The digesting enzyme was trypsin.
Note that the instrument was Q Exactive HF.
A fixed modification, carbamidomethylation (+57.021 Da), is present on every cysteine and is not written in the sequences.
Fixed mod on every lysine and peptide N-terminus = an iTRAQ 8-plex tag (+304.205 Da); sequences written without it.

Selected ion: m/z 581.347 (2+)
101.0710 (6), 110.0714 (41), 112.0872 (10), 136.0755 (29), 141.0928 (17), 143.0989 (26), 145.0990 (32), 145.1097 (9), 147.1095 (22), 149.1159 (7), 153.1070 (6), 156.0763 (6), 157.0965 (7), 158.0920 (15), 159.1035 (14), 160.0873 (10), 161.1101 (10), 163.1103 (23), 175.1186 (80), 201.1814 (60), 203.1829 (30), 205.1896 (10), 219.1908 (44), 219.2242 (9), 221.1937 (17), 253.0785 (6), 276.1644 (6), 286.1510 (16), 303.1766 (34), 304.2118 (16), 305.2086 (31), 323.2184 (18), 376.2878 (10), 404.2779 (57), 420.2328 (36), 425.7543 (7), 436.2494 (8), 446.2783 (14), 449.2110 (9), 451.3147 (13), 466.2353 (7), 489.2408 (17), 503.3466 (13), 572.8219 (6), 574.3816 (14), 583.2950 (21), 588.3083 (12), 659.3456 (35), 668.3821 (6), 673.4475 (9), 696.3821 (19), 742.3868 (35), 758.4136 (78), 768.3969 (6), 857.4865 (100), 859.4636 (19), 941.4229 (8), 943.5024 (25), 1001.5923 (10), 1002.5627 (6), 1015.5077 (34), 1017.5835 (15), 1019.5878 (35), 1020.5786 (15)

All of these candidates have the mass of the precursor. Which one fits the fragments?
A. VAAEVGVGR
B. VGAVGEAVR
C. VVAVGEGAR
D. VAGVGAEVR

C fits best. Matched b and y ion counts: 3 for A, 3 for B, 10 for C and 3 for D.

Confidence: 0.99
Fragment matches: 175.1186 [y1+], 303.1766 [y3+], 489.2408 [y5+], 588.3083 [y6+], 659.3456 [y7+], 758.4136 [y8+], 404.2779 [b1+], 503.3466 [b2+], 574.3816 [b3+], 673.4475 [b4+], 158.0920 [y1-NH3+], 286.1510 [y3-NH3+], 376.2878 [a1+], 112.0872 [R-NH3 immonium]